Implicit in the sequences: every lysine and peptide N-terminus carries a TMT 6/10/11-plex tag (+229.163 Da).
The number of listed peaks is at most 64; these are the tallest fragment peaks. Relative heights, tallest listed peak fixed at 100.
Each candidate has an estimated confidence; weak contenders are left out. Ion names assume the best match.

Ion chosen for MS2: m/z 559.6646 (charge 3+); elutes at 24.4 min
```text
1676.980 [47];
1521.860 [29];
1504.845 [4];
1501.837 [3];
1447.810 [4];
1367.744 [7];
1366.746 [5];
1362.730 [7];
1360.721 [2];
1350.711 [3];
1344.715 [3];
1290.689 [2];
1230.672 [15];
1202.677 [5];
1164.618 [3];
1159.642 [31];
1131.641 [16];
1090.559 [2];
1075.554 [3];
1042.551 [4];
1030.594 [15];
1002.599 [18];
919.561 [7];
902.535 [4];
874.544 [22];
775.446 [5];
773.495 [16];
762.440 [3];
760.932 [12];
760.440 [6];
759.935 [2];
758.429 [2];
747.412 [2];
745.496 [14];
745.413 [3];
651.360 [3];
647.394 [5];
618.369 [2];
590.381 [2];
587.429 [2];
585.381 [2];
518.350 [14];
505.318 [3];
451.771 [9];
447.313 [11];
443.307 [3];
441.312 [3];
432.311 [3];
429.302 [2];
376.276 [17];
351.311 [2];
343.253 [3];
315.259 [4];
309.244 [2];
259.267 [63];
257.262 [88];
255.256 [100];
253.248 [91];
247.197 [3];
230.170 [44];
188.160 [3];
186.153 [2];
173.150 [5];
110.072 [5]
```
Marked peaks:
mz,ion
230.170,tag ion
376.276,y1
429.302,y2-H2O
447.313,y2
451.771,b4++
518.350,y3
587.429,b1
647.394,y4
651.360,b8++
745.496,a3
758.429,y5-NH3
773.495,b3
775.446,y5
874.544,a4
902.535,b4
1002.599,a5
1030.594,b5
1090.559,y8
1131.641,a6
1159.642,b6
1202.677,a7
1230.672,b7
1676.980,prec
Ranking:
1. KGEEQEAAK (confidence 0.99)
Calculated monoisotopic mass: 1675.9713 Da
Error: +0.4 ppm
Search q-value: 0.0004
Source protein: Glutathione S-transferase (KIW84_010131, A0A9D5BB42)
Organism: Pisum sativum

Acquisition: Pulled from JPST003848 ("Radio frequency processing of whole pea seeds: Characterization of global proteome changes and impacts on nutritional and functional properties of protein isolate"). Species of origin: Lathyrus oleraceus subsp. oleraceus. Sample conditions: material: seed protein isolate. Proteins were cut into peptides with trypsin. Spectra from Q Exactive.